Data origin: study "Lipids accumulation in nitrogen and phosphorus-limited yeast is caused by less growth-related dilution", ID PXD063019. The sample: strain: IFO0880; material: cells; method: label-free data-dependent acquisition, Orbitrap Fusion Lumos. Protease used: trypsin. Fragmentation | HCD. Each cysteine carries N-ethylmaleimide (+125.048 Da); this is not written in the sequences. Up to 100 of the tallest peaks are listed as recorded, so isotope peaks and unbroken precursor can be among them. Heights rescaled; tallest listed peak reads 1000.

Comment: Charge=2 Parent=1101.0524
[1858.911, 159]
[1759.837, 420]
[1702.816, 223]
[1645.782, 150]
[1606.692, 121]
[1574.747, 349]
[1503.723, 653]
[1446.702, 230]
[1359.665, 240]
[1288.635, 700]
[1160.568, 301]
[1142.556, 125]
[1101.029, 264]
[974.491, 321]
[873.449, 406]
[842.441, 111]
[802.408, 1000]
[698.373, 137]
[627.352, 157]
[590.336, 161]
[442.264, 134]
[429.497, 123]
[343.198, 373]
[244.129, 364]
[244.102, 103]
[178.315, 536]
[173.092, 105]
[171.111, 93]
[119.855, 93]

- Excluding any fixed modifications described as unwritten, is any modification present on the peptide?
  The answer is no.

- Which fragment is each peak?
  * 590.336 = y_5
* 802.408 = y_7 +PD
* 873.449 = y_8 +A
* 974.491 = y_9 +T
* 1160.568 = y_10 +W
* 1288.635 = y_12 +GA
* 1359.665 = y_13 +A
* 1446.702 = y_14 +S
* 1503.723 = y_15 +G
* 1574.747 = y_16 +A
* 1645.782 = y_17 +A
* 1702.816 = y_18 +G
* 1759.837 = y_19 +G
* 1858.911 = y_20 +V
* 173.092 = b_2 +TA
* 244.129 = b_3 +A
* 343.198 = b_4 +V
* 442.264 = b_5 +V
* 627.352 = b_8 +GGA
* 698.373 = b_9 +A
* 842.441 = b_11 +GS
* 1142.556 = y_10-H2O
* 171.111 = int. AV

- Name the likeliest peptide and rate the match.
  TAAVVGGAAGSAGAWTAPDSWAVK [99%]